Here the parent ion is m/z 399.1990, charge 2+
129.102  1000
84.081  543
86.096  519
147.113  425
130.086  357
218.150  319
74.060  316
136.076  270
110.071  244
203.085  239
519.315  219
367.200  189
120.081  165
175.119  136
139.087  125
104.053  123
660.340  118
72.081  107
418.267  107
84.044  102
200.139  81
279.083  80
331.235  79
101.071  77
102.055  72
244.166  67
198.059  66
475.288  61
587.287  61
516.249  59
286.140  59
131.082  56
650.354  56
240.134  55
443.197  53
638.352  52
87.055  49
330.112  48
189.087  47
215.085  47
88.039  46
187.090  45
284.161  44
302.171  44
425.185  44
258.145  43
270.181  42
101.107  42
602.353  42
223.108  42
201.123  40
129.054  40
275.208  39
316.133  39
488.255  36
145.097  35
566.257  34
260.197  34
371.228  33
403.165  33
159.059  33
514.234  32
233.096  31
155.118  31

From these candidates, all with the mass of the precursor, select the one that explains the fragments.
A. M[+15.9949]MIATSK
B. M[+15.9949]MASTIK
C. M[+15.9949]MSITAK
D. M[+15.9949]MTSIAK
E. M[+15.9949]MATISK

Answer: D
Ion matches (b and y): 4 for A, 5 for B, 5 for C, 7 for D and 4 for E.

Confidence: high, 95%
Peak labels: 147.11 y1; 218.15 y2; 331.24 y3; 418.27 y4; 519.32 y5; 650.35 y6; 279.08 b2; 129.10 y1-H2O; 130.09 y1-NH3; 200.14 y2-H2O; 201.12 y2-NH3; 215.09 b2-CH4SO; 316.13 b3-CH4SO; 403.17 b4-CH4SO; 516.25 b5-CH4SO; 587.29 b6-CH4SO; 367.20 precursor-CH4SO(2+); 284.16 int(TSI-H2O); 302.17 int(TSI); 74.06 imm T; 84.08 imm K-NH3; 86.10 imm L/I; 101.11 imm K; 104.05 imm M